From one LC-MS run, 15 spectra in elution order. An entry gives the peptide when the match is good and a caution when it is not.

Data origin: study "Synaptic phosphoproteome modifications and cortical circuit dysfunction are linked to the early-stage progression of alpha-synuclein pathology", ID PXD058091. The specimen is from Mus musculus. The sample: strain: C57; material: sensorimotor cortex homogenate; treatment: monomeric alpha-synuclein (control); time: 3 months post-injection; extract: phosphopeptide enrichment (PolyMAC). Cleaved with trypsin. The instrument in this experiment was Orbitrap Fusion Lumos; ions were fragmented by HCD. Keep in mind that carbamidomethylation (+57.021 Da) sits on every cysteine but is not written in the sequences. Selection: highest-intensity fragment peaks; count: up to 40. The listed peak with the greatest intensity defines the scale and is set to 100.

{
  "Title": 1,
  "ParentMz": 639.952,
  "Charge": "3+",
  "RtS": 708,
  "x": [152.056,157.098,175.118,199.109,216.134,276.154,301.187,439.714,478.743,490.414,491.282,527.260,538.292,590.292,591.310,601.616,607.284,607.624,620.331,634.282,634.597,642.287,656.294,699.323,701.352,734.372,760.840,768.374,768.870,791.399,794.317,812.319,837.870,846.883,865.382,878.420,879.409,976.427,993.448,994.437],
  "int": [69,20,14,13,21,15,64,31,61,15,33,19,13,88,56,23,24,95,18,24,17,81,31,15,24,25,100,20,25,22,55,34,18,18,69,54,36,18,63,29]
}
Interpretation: KSS[Phospho]PSTGSLDSGNESKEK (leaning, 80%); KSSPS[Phospho]TGSLDSGNESKEK (doubtful, 10%)
Peak labels for the leading candidate:
ion	m/z
y9	993.45
b8-H2O	794.32
y8	878.42
b8	812.32
y4	491.28
y8++	439.71
y6	734.37
prec-NH3+++	634.28
y7	791.40
b2	216.13
y5	620.33
y9-NH3	976.43
y2	276.15
b2-NH3	199.11

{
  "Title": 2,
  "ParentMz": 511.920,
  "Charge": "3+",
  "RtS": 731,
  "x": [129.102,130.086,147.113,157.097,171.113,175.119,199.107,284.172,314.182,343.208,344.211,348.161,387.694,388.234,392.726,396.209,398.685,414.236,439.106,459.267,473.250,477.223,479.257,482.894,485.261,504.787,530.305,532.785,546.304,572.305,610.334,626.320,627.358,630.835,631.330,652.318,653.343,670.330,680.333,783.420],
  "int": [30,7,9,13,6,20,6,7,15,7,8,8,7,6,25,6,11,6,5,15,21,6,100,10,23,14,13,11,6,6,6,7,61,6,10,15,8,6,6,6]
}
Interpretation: TPTKSS[Phospho]PQPAAAAAR (leaning, 70%); TPTKS[Phospho]SPQPAAAAAR (doubtful, 10%)
Peak labels for the leading candidate:
ion	m/z
prec-H3PO4+++	479.26
y7	627.36
y1	175.12
y7++	314.18
y5	459.27
y6	530.31
b14-H3PO4++	631.33
y4	388.23
a2	171.11
y7-NH3	610.33
b2	199.11
internal PTKS	414.24

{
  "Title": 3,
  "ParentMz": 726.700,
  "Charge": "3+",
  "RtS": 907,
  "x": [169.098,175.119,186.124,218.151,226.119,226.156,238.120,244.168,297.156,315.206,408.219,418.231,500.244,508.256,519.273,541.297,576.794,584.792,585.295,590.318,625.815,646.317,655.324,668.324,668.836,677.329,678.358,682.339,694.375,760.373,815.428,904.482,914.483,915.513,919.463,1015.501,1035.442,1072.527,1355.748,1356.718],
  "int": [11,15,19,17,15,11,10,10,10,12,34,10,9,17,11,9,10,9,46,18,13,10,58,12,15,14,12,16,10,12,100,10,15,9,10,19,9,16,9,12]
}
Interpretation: GKSASS[Phospho]PKPDTKVPQATAEAK (leaning, 70%); GKSAS[Phospho]SPKPDTKVPQATAEAK (doubtful, 25%)
Peak labels for the leading candidate:
ion	m/z
y8	815.43
y8++	408.22
b2	186.12
y6	590.32
y2	218.15
b13++	682.34
y9	914.48
internal PQ	226.12
y13++	678.36
y5	519.27
internal PK	226.16
b2-NH3	169.10
y18-H3PO4++	904.48
y4	418.23
internal PQA	297.16
b10	1035.44
internal PDTKV	541.30
b6-H3PO4	500.24

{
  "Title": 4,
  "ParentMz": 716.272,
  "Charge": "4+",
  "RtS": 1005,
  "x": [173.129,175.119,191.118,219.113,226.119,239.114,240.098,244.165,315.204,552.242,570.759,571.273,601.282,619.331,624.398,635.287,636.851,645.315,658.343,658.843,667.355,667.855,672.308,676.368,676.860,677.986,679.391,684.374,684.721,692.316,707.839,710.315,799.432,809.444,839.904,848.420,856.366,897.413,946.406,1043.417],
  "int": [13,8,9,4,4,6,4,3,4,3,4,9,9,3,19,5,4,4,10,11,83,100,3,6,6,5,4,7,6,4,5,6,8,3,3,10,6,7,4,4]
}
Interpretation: AFGES[Phospho]STESDEDEEEGCSHKHCVR (doubtful, 15%); AFGESSTES[Phospho]DEDEEEGCSHKHCVR (doubtful, 15%); AFGESS[Phospho]TESDEDEEEGCSHKHCVR (doubtful, 15%); AFGESST[Phospho]ESDEDEEEGCSHKHCVR (doubtful, 10%)
Peak labels for the leading candidate:
ion	m/z
a2	191.12
y4	571.27
y1	175.12
y10++	635.29
y9++	570.76
b2	219.11

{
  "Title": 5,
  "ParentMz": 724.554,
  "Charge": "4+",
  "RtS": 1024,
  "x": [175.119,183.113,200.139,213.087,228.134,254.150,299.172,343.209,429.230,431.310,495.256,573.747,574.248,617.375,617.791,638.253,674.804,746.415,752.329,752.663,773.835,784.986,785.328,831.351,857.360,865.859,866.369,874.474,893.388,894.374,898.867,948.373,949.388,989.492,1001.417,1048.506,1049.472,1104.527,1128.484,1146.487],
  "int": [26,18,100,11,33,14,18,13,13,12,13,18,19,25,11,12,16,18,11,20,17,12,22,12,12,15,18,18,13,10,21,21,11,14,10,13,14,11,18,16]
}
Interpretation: NLAKPGVTS[Phospho]TSDS[Phospho]EDEDDQEGEKKR (doubtful, 35%); NLAKPGVTSTS[Phospho]DS[Phospho]EDEDDQEGEKKR (doubtful, 25%); NLAKPGVT[Phospho]STSDS[Phospho]EDEDDQEGEKKR (doubtful, 20%); NLAKPGVTST[Phospho]SDS[Phospho]EDEDDQEGEKKR (doubtful, 10%)
Peak labels for the leading candidate:
ion	m/z
a2	200.14
b2	228.13
y1	175.12
y5	617.38
b3	299.17
y6	746.42
y7	874.47
y13-H3PO4++	773.84
y11++	674.80
b5-NH3++	254.15
y8	989.49
y7-NH3++	429.23
y8++	495.26
y3	431.31
y14-H3PO4++	831.35
y9	1104.53

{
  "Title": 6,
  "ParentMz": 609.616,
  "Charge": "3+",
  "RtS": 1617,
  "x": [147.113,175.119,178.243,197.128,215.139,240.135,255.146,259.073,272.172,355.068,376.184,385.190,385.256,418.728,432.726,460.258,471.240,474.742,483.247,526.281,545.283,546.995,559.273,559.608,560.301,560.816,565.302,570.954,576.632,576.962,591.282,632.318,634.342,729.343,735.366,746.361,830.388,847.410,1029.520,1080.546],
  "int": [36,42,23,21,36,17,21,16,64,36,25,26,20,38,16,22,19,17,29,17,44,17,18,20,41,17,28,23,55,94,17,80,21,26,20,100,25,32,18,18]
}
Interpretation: KLM[Oxidation]HSSS[Phospho]LTNSCIPR (tentative, 45%); KLM[Oxidation]HS[Phospho]SSLTNSCIPR (doubtful, 30%); KLM[Oxidation]HSS[Phospho]SLTNSCIPR (doubtful, 25%)
Peak labels for the leading candidate:
ion	m/z
y6	746.36
y5	632.32
y2	272.17
y4	545.28
y1	175.12
internal LT	215.14
y7	847.41
b7-H3PO4++	385.19
y7-NH3	830.39
y2-NH3	255.15
internal LT-H2O	197.13
y3	385.26
y9-H3PO4	1029.52
b4	526.28

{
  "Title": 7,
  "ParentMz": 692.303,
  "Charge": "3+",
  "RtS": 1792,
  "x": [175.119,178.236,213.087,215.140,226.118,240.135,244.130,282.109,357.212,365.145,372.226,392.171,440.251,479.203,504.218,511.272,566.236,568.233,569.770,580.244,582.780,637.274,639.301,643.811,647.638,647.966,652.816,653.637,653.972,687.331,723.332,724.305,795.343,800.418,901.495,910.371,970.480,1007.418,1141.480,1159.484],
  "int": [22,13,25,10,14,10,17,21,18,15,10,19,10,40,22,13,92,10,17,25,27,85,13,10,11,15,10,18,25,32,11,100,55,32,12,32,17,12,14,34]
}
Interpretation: KDLTGGDLTS[Phospho]PDASASSCGR (leaning, 65%); KDLTGGDLT[Phospho]SPDASASSCGR (doubtful, 25%)
Peak labels for the leading candidate:
ion	m/z
y7	724.31
y5	566.24
y6	637.27
y8	795.34
y4	479.20
y9	910.37
b7	687.33
b8	800.42
internal PD	213.09
y10++	504.22
y1	175.12
y3	392.17
b3	357.21
b2	244.13
b10-H3PO4	970.48
b2-H2O	226.12
y10	1007.42
internal LT	215.14
b4-H2O	440.25

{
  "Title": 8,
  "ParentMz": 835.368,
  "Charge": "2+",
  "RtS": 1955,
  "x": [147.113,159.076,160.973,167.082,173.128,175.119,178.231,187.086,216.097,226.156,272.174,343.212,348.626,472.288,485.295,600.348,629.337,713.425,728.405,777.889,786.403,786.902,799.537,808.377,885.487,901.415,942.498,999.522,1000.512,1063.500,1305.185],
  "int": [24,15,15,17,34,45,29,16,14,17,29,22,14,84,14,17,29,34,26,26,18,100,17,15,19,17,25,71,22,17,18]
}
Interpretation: SNSS[Phospho]GGTGGGDLQPSLR (doubtful, 35%); SNS[Phospho]SGGTGGGDLQPSLR (doubtful, 25%); S[Phospho]NSSGGTGGGDLQPSLR (doubtful, 20%); SNSSGGT[Phospho]GGGDLQPSLR (doubtful, 5%)
Peak labels for the leading candidate:
ion	m/z
y4	472.29
y10	999.52
y1	175.12
y6	713.43
y9	942.50
y8	885.49
y5	600.35
internal GGT	216.10

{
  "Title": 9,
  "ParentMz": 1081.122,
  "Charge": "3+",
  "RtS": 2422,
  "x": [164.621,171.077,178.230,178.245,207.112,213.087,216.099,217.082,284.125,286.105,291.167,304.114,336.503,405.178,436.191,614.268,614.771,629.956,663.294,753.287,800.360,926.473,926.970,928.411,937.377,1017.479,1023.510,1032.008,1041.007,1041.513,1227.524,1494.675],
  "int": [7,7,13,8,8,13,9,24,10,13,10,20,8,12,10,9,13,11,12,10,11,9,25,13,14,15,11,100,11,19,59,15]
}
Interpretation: TDSFSNTASSPDATS[Phospho]PTGPLPSDQHQEDSGK (tentative, 40%); TDSFSNTASS[Phospho]PDATSPTGPLPSDQHQEDSGK (doubtful, 25%); TDSFSNTAS[Phospho]SPDATSPTGPLPSDQHQEDSGK (doubtful, 5%); TDSFSNTASSPDAT[Phospho]SPTGPLPSDQHQEDSGK (doubtful, 5%)
Peak labels for the leading candidate:
ion	m/z
y11	1227.52
b2	217.08
b3	304.11
y14	1494.68
b3-H2O	286.11
y11++ 13C	614.77
y8	928.41
y6	663.29
y7	800.36
internal PDA	284.13
y3	291.17
y11++	614.27

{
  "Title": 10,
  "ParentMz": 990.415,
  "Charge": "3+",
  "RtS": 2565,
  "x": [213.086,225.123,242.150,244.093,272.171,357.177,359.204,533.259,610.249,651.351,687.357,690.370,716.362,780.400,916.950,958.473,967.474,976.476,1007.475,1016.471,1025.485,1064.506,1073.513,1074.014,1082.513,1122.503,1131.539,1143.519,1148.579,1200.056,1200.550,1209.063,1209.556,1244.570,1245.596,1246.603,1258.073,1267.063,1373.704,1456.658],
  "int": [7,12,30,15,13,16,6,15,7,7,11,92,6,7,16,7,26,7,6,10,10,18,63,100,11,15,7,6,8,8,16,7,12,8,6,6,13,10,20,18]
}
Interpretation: LQDS[Phospho]SDPDTGSEEEVSSRLS[Phospho]PPHSPR (tentative, 40%); LQDSS[Phospho]DPDTGSEEEVSSRLS[Phospho]PPHSPR (doubtful, 25%); LQDS[Phospho]SDPDTGSEEEVS[Phospho]SRLSPPHSPR (doubtful, 5%); LQDS[Phospho]SDPDTGSEEEVSS[Phospho]RLSPPHSPR (doubtful, 5%)
Peak labels for the leading candidate:
ion	m/z
y20-H3PO4++ 13C	1074.01
y6	690.37
y20-H3PO4++	1073.51
b2	242.15
y18-H3PO4++	967.47
b3	357.18
y17-H3PO4++	916.95
internal QD	244.09
y20++	1122.50
y2	272.17
b2-NH3	225.12
y18++	1016.47
y14-H3PO4++	780.40
internal DP	213.09
y12-H3PO4++	651.35
y3	359.20

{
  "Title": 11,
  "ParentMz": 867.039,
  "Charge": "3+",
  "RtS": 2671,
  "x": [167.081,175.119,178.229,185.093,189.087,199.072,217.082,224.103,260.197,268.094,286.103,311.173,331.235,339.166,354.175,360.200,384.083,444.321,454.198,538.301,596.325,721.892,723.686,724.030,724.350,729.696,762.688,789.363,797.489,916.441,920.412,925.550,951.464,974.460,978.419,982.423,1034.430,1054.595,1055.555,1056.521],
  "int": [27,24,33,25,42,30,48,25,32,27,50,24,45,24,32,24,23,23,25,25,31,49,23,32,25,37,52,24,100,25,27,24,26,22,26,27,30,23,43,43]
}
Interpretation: SES[Phospho]PTADSDASS[Phospho]LHEQPQQIAIK (doubtful, 35%); SES[Phospho]PTADSDAS[Phospho]SLHEQPQQIAIK (doubtful, 25%); SES[Phospho]PTADS[Phospho]DASSLHEQPQQIAIK (doubtful, 15%)
Peak labels for the leading candidate:
ion	m/z
y7	797.49
b3-H3PO4	286.10
b2	217.08
y3	331.24
a2	189.09
internal QPQ	354.18
y2	260.20
y10++	596.33
b2-H2O	199.07
y16++	916.44
internal PQQIA	538.30
y8	925.55
y9	1054.60
b3	384.08
y4	444.32

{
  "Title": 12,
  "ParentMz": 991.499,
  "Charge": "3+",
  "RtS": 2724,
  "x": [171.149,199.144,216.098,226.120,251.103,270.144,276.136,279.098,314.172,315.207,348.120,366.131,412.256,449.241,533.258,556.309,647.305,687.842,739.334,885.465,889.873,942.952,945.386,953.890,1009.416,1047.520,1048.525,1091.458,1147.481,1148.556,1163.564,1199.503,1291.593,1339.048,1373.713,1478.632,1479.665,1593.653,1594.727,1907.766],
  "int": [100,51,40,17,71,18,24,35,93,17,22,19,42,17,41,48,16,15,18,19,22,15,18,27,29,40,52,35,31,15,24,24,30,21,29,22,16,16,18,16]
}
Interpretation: TPALS[Phospho]PQRPLTTQQPQSGTLKEPDSSK (tentative, 45%); T[Phospho]PALSPQRPLTTQQPQSGTLKEPDSSK (doubtful, 5%)
Peak labels for the leading candidate:
ion	m/z
y5	533.26
y13	1373.71
y8-H2O	885.47
b3	270.14

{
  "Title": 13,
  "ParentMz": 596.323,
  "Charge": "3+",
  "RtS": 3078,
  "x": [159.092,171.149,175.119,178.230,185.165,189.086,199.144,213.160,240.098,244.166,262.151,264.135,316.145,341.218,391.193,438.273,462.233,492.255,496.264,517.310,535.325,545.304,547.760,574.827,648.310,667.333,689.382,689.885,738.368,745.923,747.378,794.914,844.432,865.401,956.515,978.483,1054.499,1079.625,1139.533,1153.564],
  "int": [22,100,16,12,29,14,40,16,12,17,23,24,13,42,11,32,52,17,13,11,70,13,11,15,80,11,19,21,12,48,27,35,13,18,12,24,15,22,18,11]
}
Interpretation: VVITQS[Phospho]PGKYVPPPPK (confident, 98%)
Peak labels:
ion	m/z
a2	171.15
y5	535.33
y14-H3PO4++	745.92
y3	341.22
b2	199.14
y14++	794.91
y4	438.27
internal VI-CO	185.17
y10	1079.63
y13-H3PO4++ 13C	689.89
y13-H3PO4++	689.38
y2	244.17
internal VI	213.16
y11-H3PO4++	574.83
internal PGKYV	545.30
y13++	738.37
b10	1153.56

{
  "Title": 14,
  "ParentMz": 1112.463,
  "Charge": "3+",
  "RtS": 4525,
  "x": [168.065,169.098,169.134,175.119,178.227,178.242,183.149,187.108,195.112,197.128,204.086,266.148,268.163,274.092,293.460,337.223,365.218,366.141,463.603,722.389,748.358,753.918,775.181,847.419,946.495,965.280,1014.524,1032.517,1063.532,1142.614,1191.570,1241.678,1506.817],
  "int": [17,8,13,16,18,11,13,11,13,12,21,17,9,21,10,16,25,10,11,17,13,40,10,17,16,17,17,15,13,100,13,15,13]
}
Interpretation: CYS[Phospho]VQEPS[Phospho]EDSEEEPPAVPVVVAESQSAR (doubtful, 25%); CYS[Phospho]VQEPSEDS[Phospho]EEEPPAVPVVVAESQSAR (doubtful, 20%); CY[Phospho]S[Phospho]VQEPSEDSEEEPPAVPVVVAESQSAR (doubtful, 15%); CYSVQEPS[Phospho]EDS[Phospho]EEEPPAVPVVVAESQSAR (doubtful, 10%)
Peak labels for the leading candidate:
ion	m/z
y11	1142.61
y15++	753.92
internal PPAV	365.22
y8	847.42
internal PPA	266.15
y1	175.12
y9	946.50
y12	1241.68
y7	748.36
y15	1506.82
internal PAV	268.16

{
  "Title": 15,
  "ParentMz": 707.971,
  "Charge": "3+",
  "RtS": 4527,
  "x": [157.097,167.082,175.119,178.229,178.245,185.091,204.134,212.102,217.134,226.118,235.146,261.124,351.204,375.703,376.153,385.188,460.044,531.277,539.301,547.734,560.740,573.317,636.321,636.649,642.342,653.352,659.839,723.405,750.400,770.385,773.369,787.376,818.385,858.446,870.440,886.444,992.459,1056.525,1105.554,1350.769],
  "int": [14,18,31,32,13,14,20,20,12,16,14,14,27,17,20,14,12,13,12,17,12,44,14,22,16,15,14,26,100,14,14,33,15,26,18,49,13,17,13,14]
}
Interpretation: MDRPSISVTS[Phospho]PMS[Phospho]PGMLR (leaning, 80%); MDRPSISVT[Phospho]SPMS[Phospho]PGMLR (doubtful, 10%)
Peak labels for the leading candidate:
ion	m/z
b8	886.44
y5	573.32
b7	787.38
y1	175.12
a8	858.45
y8-H3PO4	870.44
b10-H3PO4	1056.53
y6-H3PO4	642.34
y7-H3PO4	773.37
b7-H2O++	385.19